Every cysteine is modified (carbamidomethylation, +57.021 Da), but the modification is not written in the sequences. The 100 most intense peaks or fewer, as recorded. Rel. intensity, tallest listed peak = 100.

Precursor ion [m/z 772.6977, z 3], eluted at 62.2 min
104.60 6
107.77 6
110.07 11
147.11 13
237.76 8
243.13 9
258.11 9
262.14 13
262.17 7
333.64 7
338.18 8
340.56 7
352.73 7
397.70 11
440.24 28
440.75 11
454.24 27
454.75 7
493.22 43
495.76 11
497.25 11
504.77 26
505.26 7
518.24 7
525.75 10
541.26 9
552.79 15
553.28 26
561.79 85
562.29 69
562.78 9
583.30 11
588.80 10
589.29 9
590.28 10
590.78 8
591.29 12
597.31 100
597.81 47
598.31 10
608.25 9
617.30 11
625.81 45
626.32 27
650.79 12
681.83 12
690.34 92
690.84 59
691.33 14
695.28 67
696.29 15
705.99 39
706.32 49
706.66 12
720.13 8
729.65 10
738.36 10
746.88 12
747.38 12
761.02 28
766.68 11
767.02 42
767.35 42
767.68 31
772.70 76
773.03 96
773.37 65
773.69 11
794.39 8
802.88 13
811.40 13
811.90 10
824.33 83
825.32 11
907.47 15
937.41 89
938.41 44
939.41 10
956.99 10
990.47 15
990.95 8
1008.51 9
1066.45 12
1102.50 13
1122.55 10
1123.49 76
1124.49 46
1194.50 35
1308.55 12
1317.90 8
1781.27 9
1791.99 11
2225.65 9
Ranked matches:
1. ISHQRDGLTNAGELESDSGSDK	99%
Elemental formula: C92H150N30O40
Monoisotopic mass: 2315.0626 Da
Precursor mass error: +3.8 ppm
Cleavages seen: 15 of 21
Source protein: Polycomb complex protein BMI-1 (BMI1, P35226)
Protein positions: 236-257
Species: Homo sapiens
Measured neutral mass: 2315.071 Da
Stretches of unproven order: I1-S2, Q4-G7, S18-S20
Marked peaks: 597.31 -> b11^2, 773.03 -> parent^3 13C, 690.34 -> b13^2, 937.41 -> y9, 561.79 -> b10^2, 824.33 -> y8, 772.70 -> parent^3, 1123.49 -> y11, 562.29 -> b10^2 13C, 695.28 -> y7, 773.37 -> parent^3 13C2, 690.84 -> b13^2 13C, 706.32 -> y20^3 13C, 597.81 -> b11^2 13C, 1124.49 -> y11 13C, 625.81 -> b12^2, 493.22 -> y5, 767.35 -> parent-NH3^3 13C, 767.02 -> parent-NH3^3, 705.99 -> y20^3, 1194.50 -> y12, 767.68 -> parent-NH3^3 13C2, 626.32 -> b12^2 13C, 454.24 -> b8^2, 504.77 -> b9^2, 553.28 -> b10-NH3^2, 696.29 -> y7 13C, 907.47 -> b8, 552.79 -> b10-H2O^2, 691.33 -> b13^2 13C2, 811.40 -> b15^2, 802.88 -> b15-NH3^2, 262.14 -> y2, 147.11 -> y1, 747.38 -> b14^2 13C, 746.88 -> b14^2, 706.66 -> y20^3 13C2, 681.83 -> b13-NH3^2, 1308.55 -> y13, 1066.45 -> y10, 617.30 -> b12-NH3^2, 766.68 -> parent-H2O^3, 397.70 -> b7^2, 495.76 -> b9-H2O^2, 110.07 -> imm(H), 598.31 -> b11^2 13C2, 738.36 -> b14-NH3^2, 588.80 -> b11-NH3^2, 811.90 -> b15^2 13C, 1122.55 -> b10, 258.11 -> AGE internal, 1008.51 -> b9, 243.13 -> EL internal, 608.25 -> y6, 338.18 -> b3, 794.39 -> b7

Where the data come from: Sample organism: Homo sapiens. Recorded for this sample: material: colorectal tissue, microdissected cells (FFPE); clinical group: adenoma. The proteins underwent trypsin digestion. Fragmentation used: HCD.